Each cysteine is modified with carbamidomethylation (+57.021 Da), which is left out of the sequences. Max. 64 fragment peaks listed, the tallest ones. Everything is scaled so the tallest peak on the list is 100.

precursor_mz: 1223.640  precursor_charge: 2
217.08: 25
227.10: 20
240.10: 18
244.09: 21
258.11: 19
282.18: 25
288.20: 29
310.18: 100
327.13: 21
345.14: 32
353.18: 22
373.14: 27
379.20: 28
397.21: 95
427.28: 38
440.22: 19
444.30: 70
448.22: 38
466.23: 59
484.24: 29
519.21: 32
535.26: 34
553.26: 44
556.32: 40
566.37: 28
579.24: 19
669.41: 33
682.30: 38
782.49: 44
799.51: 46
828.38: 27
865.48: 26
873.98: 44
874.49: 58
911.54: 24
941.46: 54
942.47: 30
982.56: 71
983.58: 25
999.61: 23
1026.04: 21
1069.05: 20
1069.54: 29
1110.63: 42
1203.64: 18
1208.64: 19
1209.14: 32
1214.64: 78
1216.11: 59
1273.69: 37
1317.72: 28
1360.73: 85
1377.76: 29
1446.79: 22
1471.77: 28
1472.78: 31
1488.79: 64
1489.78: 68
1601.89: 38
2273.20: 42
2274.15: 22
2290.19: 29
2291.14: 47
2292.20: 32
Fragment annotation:
- y(3)+, 444.30
- y(6)+, 799.51
- y(8)+, 999.61
- y(11)+, 1377.76
- y(14)++, 873.98
- y(18)++, 1069.05
- b(3)+, 310.18
- b(4)+, 397.21
- b(5)+, 484.24
- b(8)+, 828.38
- b(9)+, 941.46
- y(3)-NH3+, 427.28
- y(4)-NH3+, 556.32
- y(5)-NH3+, 669.41
- y(6)-NH3+, 782.49
- y(7)-NH3+, 911.54
- y(8)-NH3+, 982.56
- y(9)-NH3+, 1110.63
- y(10)-NH3+, 1273.69
- y(11)-NH3+, 1360.73
- y(12)-NH3+, 1488.79
- y(13)-NH3+, 1601.89
- y(14)-NH3++, 865.48
- b(4)-H2O+, 379.20
- b(5)-H2O+, 466.23
- b(6)-H2O+, 553.26
- b(7)-H2O+, 682.30
- a(3)+, 282.18
- precursor-H2O++, 1214.64
- int SE, 217.08
- int EQ-H2O, 240.10
- int EQ, 258.11
- int SEQ-H2O, 327.13
- int SEQ, 345.14
- y(12)-NH3+ M+1, 1489.78
Proposed peptide: (-17.03)-QVVSSSEQLQSYQAEIIELRR (0.99)
Monoisotopic mass: 2445.2500 Da

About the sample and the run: The sample was taken from Homo sapiens. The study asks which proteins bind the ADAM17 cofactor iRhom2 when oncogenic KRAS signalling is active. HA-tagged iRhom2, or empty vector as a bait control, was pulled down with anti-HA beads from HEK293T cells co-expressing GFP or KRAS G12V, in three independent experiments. Anti-HA immunoprecipitation from DDM RIPA lysates; on-bead urea denaturation, TCEP/chloroacetamide, LysC/trypsin digest, HLB desalting; nanoLC C18 50 cm, 60 min gradient, Q Exactive DDA top10 HCD. Conditions of this sample: material: cells (anti-HA immunoprecipitate); genotype: HA-iRhom2 wild type; treatment: GFP control; medium: DMEM high glucose with 10% FBS; extract: anti-HA pull-down, on-bead tryptic digest. Protein cleavage by trypsin. Acquisition details: instrument Q Exactive, fragmentation HCD.